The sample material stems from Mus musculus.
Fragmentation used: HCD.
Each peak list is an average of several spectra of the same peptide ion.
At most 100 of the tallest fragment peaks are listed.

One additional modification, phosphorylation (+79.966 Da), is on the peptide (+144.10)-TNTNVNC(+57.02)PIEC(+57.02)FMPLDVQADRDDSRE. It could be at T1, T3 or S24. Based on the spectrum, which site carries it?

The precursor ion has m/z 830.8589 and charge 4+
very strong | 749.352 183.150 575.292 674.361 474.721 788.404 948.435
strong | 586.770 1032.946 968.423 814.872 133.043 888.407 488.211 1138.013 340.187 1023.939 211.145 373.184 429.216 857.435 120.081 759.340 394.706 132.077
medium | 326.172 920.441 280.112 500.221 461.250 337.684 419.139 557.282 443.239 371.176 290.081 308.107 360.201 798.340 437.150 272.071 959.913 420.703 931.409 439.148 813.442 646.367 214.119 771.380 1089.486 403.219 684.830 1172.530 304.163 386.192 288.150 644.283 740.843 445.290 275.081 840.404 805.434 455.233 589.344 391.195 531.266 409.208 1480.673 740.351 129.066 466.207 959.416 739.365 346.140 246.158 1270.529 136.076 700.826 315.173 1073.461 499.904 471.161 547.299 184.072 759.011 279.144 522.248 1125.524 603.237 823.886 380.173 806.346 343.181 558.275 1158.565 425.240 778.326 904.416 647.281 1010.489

What is seen for b4+ at 575.292, b5+ at 674.361 and b6+ at 788.404 fits S24 and does not fit T3. Modification at S24 explains b4+ at 575.292, b5+ at 674.361 and b6+ at 788.404; modification at T1 does not. Assigned site S24: (+144.10)-TNTNVNC(+57.02)PIEC(+57.02)FMPLDVQADRDDS(+79.97)RE.

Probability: 0.99
Fragment matches: 304.16 y2+ | 471.16 y3+ | 798.34 y13++ | 246.16 b1+ | 360.20 b2+ | 461.25 b3+ | 575.29 b4+ | 674.36 b5+ | 788.40 b6+ | 948.44 b7+ | 1158.57 b9+ | 373.18 y3-H3PO4+ | 488.21 y4-H3PO4+ | 603.24 y5-H3PO4+ | 380.17 y6-H3PO4++ | 1073.46 y9-H3PO4+ | 1172.53 y10-H3PO4+ | 586.77 y10-H3PO4++ | 644.28 y11-H3PO4++ | 700.83 y12-H3PO4++ | 749.35 y13-H3PO4++ | 814.87 y14-H3PO4++ | 888.41 y15-H3PO4++ | 968.42 y16-H3PO4++ | 1032.95 y17-H3PO4++ | 1089.49 y18-H3PO4++ | 1138.01 y19-H3PO4++ | 443.24 b3-H2O+ | 557.28 b4-H2O+ | 771.38 b6-NH3+ | 931.41 b7-NH3+ | 547.30 a4+ | 646.37 a5+ | 920.44 a7+ | 183.15 int PI-CO | 211.15 int PI | 214.12 int NV | 272.07 int EC(+57.02)-H2O | 275.08 int NC(+57.02) | 280.11 int C(+57.02)F-CO | 290.08 int EC(+57.02) | 308.11 int C(+57.02)F | 326.17 int PLD | 340.19 int PIE | 371.18 int C(+57.02)PI | 419.14 int EC(+57.02)F-H2O | 425.24 int PLDV | 429.22 int NTNV | 437.15 int EC(+57.02)F | 439.15 int C(+57.02)FM | 500.22 int C(+57.02)PIE | 647.28 int PIEC(+57.02)F | 778.33 int PIEC(+57.02)FM | 120.08 immonium F | 133.04 immonium C(cam)